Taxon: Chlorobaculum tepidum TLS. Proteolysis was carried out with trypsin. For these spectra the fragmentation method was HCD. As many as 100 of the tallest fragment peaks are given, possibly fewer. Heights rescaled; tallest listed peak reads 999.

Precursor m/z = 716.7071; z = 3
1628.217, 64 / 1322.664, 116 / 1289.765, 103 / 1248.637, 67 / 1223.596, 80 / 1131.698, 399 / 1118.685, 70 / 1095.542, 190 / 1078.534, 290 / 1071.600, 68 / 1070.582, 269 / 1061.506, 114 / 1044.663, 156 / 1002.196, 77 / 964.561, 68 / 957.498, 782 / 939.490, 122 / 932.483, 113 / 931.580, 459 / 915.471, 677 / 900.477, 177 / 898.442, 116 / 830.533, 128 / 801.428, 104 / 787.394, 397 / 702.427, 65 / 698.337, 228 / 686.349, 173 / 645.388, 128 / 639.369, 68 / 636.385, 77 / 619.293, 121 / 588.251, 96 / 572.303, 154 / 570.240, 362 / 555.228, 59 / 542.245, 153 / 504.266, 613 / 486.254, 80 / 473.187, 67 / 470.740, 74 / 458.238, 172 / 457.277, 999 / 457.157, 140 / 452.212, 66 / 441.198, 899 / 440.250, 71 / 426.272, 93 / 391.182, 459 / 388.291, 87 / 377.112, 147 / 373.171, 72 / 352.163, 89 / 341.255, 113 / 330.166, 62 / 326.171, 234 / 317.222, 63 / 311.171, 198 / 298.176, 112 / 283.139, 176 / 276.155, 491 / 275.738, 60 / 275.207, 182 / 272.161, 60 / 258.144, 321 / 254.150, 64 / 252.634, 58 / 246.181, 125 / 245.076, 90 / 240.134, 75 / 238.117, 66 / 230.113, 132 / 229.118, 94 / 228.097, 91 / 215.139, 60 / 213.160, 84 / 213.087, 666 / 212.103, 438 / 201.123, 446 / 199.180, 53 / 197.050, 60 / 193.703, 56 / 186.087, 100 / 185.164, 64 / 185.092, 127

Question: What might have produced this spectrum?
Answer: KLVMAGSNNYLGLTNDPNVK
How sure: 99%
Alternative assignments: none in contention

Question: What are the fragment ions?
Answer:
246.181 → y2
254.150 → internal GLT-H2O
272.161 → internal GLT
311.171 → internal PNV
341.255 → b3
440.250 → y4-NH3
457.277 → y4
458.238 → b9++
470.740 → y9-NH3++
572.303 → y5
686.349 → y6
787.394 → y7
801.428 → b8
898.442 → b9-NH3
900.477 → y8
915.471 → b9
939.490 → y9-H2O
957.498 → y9
1061.506 → b10-NH3
1070.582 → y10
1078.534 → b10
1248.637 → b12
Another precursor seems to contribute: DLSESFM(+15.99)VQYDDAASIGKR (3+), giving b2 229.118, y7 702.427, y9 932.483, y10 1095.542, y11 1223.596, y12 1322.664